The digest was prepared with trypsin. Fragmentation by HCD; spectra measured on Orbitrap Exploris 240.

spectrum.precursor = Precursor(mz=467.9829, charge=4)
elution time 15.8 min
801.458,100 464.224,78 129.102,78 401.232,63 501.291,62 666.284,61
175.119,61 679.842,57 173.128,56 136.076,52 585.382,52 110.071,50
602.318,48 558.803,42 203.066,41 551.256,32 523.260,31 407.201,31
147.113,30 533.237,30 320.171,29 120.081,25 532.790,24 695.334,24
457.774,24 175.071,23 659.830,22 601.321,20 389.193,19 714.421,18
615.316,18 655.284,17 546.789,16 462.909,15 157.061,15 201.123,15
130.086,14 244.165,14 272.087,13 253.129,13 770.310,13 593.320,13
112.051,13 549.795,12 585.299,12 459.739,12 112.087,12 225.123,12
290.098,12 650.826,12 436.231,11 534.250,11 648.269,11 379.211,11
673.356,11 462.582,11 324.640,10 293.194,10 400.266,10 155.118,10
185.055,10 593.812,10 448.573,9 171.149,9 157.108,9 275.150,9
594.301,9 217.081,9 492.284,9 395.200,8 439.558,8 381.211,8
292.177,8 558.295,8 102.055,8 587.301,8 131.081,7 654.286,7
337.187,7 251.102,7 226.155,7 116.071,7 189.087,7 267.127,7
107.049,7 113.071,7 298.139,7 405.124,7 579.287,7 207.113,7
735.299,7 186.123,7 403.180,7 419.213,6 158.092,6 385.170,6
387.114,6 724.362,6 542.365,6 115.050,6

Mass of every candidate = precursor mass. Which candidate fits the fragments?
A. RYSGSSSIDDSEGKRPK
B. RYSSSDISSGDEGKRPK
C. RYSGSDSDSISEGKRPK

Option C, RYSGSDSDSISEGKRPK. Matched b and y ions by option: 13 for A, 8 for B and 18 for C.

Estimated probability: 99%
Ion assignments: {"147.113": "y(1)", "244.165": "y(2)", "400.266": "y(3)", "585.382": "y(5)", "293.194": "y(5)^2", "714.421": "y(6)", "801.458": "y(7)", "401.232": "y(7)^2", "457.774": "y(8)^2", "501.291": "y(9)^2", "558.803": "y(10)^2", "602.318": "y(11)^2", "659.830": "y(12)^2", "320.171": "b(2)", "407.201": "b(3)", "464.224": "b(4)", "551.256": "b(5)", "666.284": "b(6)", "129.102": "y(1)-H2O", "130.086": "y(1)-NH3", "226.155": "y(2)-H2O", "492.284": "y(9)-H2O^2", "549.795": "y(10)-H2O^2", "593.812": "y(11)-NH3^2", "650.826": "y(12)-H2O^2", "389.193": "b(3)-H2O", "267.127": "b(5)-H2O^2", "648.269": "b(6)-H2O", "324.640": "b(6)-H2O^2", "735.299": "b(7)-H2O", "292.177": "a(2)", "379.211": "a(3)", "436.231": "a(4)", "523.260": "a(5)", "173.128": "internal SI-CO", "175.071": "internal SD-CO", "185.055": "internal SD-H2O", "186.123": "internal GK", "189.087": "internal SE-CO", "201.123": "internal SI", "203.066": "internal SD", "217.081": "internal SE", "251.102": "internal YS", "272.087": "internal SDS-H2O", "290.098": "internal SDS", "403.180": "internal SDSI", "405.124": "internal SDSD", "102.055": "imm E", "112.087": "imm R-NH3", "136.076": "imm Y"}